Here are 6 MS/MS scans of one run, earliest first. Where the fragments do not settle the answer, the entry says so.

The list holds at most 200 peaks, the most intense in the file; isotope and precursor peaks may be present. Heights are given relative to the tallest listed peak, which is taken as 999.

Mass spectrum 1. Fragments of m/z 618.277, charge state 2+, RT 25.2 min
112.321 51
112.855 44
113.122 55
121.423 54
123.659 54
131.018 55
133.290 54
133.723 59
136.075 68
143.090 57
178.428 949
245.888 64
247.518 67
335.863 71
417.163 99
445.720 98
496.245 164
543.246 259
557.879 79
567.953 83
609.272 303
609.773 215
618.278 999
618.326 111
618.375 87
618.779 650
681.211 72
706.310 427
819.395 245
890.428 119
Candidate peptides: {"EDTALYHC(+57.02)AR": "99%"}
Modified residues: carbamidomethylation on C8; Formula: C51H78N16O18S; Bond coverage: 5 of 9; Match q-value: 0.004; From protein: Immunoglobulin heavy variable 3-20 (IGHV3-20, A0A0C4DH32); Taxon: Homo sapiens; Measured neutral mass: 1234.539 Da
Annotation: 136.075 Y immonium, 417.163 b4, 445.720 y7^2+, 496.245 y8^2+, 543.246 y4, 609.272 precursor-18^2+, 609.773 precursor-18^2+ 13C, 618.278 precursor^2+, 618.779 precursor^2+ 13C, 706.310 y5, 819.395 y6, 890.428 y7

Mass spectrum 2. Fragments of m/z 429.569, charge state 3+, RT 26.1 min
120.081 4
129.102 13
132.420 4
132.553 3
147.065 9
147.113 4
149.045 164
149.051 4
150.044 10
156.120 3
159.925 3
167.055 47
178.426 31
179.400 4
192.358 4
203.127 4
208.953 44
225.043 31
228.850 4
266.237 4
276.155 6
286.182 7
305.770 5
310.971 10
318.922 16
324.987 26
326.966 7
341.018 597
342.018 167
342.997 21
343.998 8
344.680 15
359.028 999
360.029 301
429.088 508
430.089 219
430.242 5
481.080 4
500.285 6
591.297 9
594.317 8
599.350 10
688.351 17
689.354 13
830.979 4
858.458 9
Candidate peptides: {"VSNKGLPS(+27.99)SIEK": "20%", "VSNKGLPSS(+27.99)IEK": "20%"}
Positional isomers that this scan does not fully resolve.
Measured neutral mass: 1285.685 Da
Annotation for the first candidate: 129.102 y1-18, 147.113 y1, 276.155 y2, 344.680 y6^2+, 591.297 y5, 594.317 y11^2+, 599.350 b6, 688.351 y6, 689.354 y6 13C, 858.458 y8

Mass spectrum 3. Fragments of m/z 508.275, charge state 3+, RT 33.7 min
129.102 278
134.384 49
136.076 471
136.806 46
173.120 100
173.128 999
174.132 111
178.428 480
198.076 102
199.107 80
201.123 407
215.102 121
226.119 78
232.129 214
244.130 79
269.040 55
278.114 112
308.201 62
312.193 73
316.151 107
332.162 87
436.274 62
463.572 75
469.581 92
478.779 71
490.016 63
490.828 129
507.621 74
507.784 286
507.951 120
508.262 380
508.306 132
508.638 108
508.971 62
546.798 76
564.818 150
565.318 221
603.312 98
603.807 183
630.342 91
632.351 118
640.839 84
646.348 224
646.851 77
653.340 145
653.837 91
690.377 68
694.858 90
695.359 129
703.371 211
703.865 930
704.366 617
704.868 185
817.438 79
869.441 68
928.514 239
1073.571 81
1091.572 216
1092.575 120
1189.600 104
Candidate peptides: {"TVDKSTGKPTLYNV": "90%"}
Modified residues: none; Formula: C67H111N17O23; Bond coverage: 6 of 13; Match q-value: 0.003; From protein: Immunoglobulin mu heavy chain (P0DOX6); Taxon: Homo sapiens; Measured neutral mass: 1521.803 Da
Annotation: 136.076 Y immonium, 173.128 a2, 174.132 a2 13C, 201.123 b2, 215.102 y2-17, 232.129 y2, 312.193 PTL internal, 316.151 b3, 564.818 b11^2+, 646.348 b12^2+, 646.851 b12^2+ 13C, 653.340 y12-17^2+, 653.837 y12-17^2+ 13C, 694.858 b13-17^2+, 695.359 b13-17^2+ 13C, 703.371 b13^2+, 817.438 b8

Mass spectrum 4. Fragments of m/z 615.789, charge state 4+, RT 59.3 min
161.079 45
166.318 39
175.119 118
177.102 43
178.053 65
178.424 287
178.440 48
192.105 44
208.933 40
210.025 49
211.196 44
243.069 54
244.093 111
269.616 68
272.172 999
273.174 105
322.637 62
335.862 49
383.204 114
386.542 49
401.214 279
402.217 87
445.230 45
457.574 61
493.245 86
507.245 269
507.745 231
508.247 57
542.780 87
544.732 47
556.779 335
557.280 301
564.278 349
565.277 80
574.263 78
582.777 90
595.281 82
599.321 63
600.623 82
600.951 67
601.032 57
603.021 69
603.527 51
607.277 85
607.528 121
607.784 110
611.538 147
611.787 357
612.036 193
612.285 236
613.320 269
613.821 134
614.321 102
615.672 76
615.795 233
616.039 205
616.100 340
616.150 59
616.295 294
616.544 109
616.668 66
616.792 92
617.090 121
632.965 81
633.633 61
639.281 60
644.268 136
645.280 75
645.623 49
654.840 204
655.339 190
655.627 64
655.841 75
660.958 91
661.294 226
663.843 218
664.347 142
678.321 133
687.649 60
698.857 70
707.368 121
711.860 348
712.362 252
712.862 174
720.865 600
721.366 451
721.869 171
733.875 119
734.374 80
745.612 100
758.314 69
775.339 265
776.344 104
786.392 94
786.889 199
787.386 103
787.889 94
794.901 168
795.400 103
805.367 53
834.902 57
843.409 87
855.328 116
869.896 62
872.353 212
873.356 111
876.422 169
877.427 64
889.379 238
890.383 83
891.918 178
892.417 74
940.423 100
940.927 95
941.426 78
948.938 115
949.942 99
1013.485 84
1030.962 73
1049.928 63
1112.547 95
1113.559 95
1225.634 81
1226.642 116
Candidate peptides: {"DQTIRFDHVITNMNN(-17.03)NYEPR": "65%", "DQTIRFDHVITNMNNN(-17.03)YEPR": "10%"}
Positional isomers that this scan does not fully resolve.
Measured neutral mass: 2459.127 Da
Annotation for the first candidate: 175.119 y1, 192.105 y3-18^2+, 244.093 b2, 272.172 y2, 273.174 y2 13C, 383.204 y3-18, 401.214 y3, 402.217 y3 13C, 507.245 b8^2+, 507.745 b8^2+ 13C, 508.247 b8^2+ 13C2, 556.779 b9^2+, 557.280 b9^2+ 13C, 564.278 y4, 565.277 y4 13C, 611.538 precursor-17^4+, 611.787 precursor-17^4+ 13C, 612.036 precursor-17^4+ 13C2, 612.285 precursor-17^4+ 13C3, 613.320 b10^2+, 613.821 b10^2+ 13C, 614.321 b10^2+ 13C2, 632.965 b16^3+, 654.840 b11-18^2+, 655.339 b11-18^2+ 13C, 655.841 b11-18^2+ 13C2, 661.294 y5-17, 663.843 b11^2+, 664.347 b11^2+ 13C, 678.321 y5, 711.860 b12-18^2+, 712.362 b12-18^2+ 13C, 712.862 b12-18^2+ 13C2, 720.865 b12^2+, 721.366 b12^2+ 13C, 721.869 b12^2+ 13C2, 758.314 y6-17, 775.339 y6, 776.344 y6 13C, 786.392 b13^2+, 834.902 b14-17^2+, 843.409 b14^2+, 872.353 y7-17, 873.356 y7-17 13C, 876.422 b7, 877.427 b7 13C, 889.379 y7, 890.383 y7 13C, 891.918 b15^2+, 892.417 b15^2+ 13C, 940.423 b16-17^2+, 940.927 b16-17^2+ 13C, 941.426 b16-17^2+ 13C2, 948.938 b16^2+, 1013.485 b8, 1112.547 b9, 1113.559 b9 13C, 1225.634 b10, 1226.642 b10 13C

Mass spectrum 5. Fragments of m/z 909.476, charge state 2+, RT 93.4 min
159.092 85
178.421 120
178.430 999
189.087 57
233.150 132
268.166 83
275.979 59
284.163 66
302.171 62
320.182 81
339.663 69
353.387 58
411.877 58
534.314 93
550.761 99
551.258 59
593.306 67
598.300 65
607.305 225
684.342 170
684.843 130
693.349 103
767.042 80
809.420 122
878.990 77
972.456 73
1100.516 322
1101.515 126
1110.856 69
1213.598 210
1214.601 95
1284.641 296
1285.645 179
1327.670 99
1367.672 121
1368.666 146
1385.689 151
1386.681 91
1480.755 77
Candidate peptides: {"FVTHVSDWGALATISTL": "90%"}
Modified residues: none; Formula: C84H128N20O25; Bond coverage: 7 of 16; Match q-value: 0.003; From protein: Protein CREG1 (CREG1, O75629); Taxon: Homo sapiens; Measured neutral mass: 1816.937 Da
Annotation: 159.092 W immonium, 189.087 ST internal, 233.150 y2, 302.171 y3-18, 320.182 y3, 534.314 y5, 550.761 b10^2+, 551.258 b10^2+ 13C, 598.300 b11-18^2+, 607.305 b11^2+, 684.342 b13-18^2+, 684.843 b13-18^2+ 13C, 693.349 b13^2+, 972.456 b8, 1100.516 b10, 1101.515 b10 13C, 1213.598 b11, 1214.601 b11 13C, 1284.641 b12, 1285.645 b12 13C, 1367.672 b13-18, 1368.666 b13-18 13C, 1385.689 b13, 1386.681 b13 13C, 1480.755 b14-18

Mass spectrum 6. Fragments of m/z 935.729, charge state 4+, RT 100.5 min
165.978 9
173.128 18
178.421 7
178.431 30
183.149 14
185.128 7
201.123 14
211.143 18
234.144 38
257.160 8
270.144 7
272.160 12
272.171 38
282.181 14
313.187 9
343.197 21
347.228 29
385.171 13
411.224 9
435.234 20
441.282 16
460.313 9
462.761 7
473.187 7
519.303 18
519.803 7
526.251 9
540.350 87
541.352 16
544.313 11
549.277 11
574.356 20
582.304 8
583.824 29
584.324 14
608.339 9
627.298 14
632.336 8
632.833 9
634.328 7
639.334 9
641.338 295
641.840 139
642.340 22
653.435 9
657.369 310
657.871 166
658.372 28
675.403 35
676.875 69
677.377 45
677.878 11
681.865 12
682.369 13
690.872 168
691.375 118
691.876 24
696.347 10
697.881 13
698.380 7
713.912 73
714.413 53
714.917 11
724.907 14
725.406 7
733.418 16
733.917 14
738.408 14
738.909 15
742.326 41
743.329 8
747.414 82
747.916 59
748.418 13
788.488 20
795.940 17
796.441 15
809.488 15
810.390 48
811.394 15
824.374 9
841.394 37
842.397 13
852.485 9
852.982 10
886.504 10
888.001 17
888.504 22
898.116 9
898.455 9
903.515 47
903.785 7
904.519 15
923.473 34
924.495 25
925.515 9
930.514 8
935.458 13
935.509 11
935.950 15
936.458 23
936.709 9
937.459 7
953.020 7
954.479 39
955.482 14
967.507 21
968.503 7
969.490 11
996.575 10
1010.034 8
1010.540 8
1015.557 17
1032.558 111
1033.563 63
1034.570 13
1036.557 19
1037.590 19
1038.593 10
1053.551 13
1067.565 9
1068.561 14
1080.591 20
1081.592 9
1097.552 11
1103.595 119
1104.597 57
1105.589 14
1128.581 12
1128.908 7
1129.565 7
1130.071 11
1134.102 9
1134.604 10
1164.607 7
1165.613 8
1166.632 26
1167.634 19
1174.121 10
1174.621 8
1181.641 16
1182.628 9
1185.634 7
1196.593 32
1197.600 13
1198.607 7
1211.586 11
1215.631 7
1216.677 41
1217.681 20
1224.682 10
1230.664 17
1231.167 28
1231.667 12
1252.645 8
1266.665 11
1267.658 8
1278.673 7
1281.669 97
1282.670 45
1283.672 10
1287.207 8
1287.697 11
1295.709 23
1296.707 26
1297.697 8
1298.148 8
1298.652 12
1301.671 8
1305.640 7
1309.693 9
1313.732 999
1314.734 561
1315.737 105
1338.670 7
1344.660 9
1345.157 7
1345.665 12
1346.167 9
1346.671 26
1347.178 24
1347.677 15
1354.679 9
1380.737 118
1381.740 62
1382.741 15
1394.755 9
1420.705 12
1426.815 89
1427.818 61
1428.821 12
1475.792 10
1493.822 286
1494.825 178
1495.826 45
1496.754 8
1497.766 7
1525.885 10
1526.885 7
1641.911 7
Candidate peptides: no reliable match
Measured neutral mass: 3738.887 Da

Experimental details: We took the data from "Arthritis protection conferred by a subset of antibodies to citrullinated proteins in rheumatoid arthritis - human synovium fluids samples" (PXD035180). Organism(s): Homo sapiens. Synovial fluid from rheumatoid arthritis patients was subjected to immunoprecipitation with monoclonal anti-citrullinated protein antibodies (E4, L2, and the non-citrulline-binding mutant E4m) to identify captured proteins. Immunoprecipitated proteins in 2 M urea, reduced with DTT, alkylated with iodoacetamide, digested with LysC then trypsin, C18 desalted. Label-free nanoLC 80 min gradient on Orbitrap Fusion Lumos. Experimental condition: material: synovial fluid, immunoprecipitated; clinical group: rheumatoid arthritis. The sample was digested using trypsin. How were the spectra acquired? On Orbitrap Fusion Lumos, using HCD.